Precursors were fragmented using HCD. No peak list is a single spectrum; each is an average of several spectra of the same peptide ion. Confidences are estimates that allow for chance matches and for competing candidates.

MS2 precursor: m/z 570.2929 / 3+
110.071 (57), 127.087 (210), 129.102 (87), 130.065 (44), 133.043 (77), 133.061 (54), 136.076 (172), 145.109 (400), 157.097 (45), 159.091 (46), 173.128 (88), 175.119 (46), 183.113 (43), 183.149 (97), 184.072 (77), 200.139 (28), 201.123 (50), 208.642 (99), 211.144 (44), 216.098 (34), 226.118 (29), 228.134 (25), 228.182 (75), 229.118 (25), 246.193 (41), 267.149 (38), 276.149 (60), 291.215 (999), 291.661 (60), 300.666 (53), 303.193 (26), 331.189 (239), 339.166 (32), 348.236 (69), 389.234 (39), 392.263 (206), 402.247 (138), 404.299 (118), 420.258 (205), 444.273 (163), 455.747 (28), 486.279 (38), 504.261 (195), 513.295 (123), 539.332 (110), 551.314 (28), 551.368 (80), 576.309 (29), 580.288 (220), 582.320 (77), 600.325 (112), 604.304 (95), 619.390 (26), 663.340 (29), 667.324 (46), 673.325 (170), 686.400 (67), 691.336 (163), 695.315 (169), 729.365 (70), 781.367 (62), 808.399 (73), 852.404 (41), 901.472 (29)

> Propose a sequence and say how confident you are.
{"[iTRAQ4plex]-WIC[Carbamidomethyl]SPLLDC[Carbamidomethyl]EK[iTRAQ4plex]": 0.99}

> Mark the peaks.
y1 +K[iTRAQ4plex] = 291.215, y2 +E = 420.258, y3 +C[Carbamidomethyl] = 580.288, y4 +D = 695.315, y5 +L = 808.399, b1 +[iTRAQ4plex]-W = 331.189, b2 +I = 444.273, b3 +C[Carbamidomethyl] = 604.304, b4 +S = 691.336, b6 +PL = 901.472, y2-H2O = 402.247, b4-H2O = 673.325, a1 = 303.193, a3 = 576.309, a4 = 663.340, int. PL-CO = 183.149, int. LD-CO = 201.123, int. PL = 211.144, int. LD = 229.118, imm C(cam) = 133.043, imm W = 159.091, tag ion = 145.109

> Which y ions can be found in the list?
y1, y2, y3, y4 and y5.

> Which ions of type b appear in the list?
b1, b2, b3, b4 and b6.

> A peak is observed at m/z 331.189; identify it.
The identity of the m/z 331.189 peak is b1: the first residue (W), charge 1+.